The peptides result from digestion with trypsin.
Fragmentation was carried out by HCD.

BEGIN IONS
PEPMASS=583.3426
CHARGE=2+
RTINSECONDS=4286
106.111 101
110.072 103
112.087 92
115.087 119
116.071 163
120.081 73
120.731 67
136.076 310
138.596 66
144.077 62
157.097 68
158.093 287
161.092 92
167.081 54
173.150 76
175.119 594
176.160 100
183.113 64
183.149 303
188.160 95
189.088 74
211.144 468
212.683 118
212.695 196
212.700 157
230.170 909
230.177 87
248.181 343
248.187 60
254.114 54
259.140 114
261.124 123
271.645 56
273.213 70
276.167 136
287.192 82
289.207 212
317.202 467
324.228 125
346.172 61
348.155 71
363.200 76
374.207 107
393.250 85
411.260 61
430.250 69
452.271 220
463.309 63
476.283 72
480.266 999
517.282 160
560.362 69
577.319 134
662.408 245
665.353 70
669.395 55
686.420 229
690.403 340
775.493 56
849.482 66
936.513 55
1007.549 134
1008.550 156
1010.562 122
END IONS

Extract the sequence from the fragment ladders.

Converting the precursor at m/z 583.3426 (2+) to neutral mass gives 1164.671 Da.

y-ion series, C-terminus onward, starting at 19.018 (water plus a proton):
y1 175.119: +156.101 = R
y2 276.167: +101.048 = T
y3 363.200: +87.033 = S
y4 476.283: +113.083 = L/I
y6 686.420: +210.137 = a gap that could be L/I + P
y7 849.482: +163.062 = Y
Spacing between the final y ion and MH+: 316.20 = S with the terminal +229.16

For the b series, read from the N-terminus and start from a proton (1.007):
b1 317.202: +316.195 = S with the terminal +229.16
b2 480.266: +163.064 = Y
b3 577.319: +97.053 = P
b4 690.403: +113.084 = L/I

It matches (+229.16)-SYPLLSTR, which is 1164.671 Da by calculation. Caveat: nothing in these steps tells L from I.

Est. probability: 0.99
Identified fragments: {"b2": 480.266, "cleaved tag": 230.170, "y1": 175.119, "int. PL": 211.144, "b1": 317.202, "b4": 690.403, "immonium Y": 136.076, "int. PL-CO": 183.149, "y1-NH3": 158.093, "a4": 662.408, "y6": 686.420, "a2": 452.271, "a1": 289.207, "y2": 276.167, "b3": 577.319, "int. PLL": 324.228, "int. YP": 261.124, "y2-NH3": 259.140, "int. YPL": 374.207, "int. ST-CO": 161.092, "immonium R-NH3": 112.087, "y3": 363.200, "int. ST": 189.088, "y4": 476.283, "y7": 849.482, "int. PLLS": 411.260, "y3-NH3": 346.172, "y6-NH3": 669.395}